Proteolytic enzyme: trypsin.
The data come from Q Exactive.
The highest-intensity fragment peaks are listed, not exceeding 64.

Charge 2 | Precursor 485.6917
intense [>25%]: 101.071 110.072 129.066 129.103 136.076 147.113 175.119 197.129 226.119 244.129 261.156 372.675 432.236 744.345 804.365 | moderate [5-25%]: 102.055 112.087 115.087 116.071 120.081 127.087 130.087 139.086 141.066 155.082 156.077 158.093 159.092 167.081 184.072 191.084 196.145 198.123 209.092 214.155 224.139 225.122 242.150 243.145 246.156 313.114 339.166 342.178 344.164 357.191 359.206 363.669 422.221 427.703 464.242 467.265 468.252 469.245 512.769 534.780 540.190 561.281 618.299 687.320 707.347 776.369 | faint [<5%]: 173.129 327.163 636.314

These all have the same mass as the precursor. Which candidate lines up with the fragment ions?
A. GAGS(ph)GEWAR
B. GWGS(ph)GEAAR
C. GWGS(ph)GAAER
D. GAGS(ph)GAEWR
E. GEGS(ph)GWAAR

Candidate A: GAGS(ph)GEWAR. Series b and y, matched ions: 6 for A, 2 for B, 1 for C, 4 for D and 2 for E.

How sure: near certain
Ions assigned: {"101.071": "a2", "102.055": "imm. E", "112.087": "imm. R-NH3", "129.066": "b2", "158.093": "a3", "159.092": "imm. W", "175.119": "y1", "246.156": "y2", "344.164": "y6-H3PO4++", "372.675": "y7-H3PO4++", "432.236": "y3", "561.281": "y4", "618.299": "y5", "687.320": "y6-H3PO4", "744.345": "y7-H3PO4"}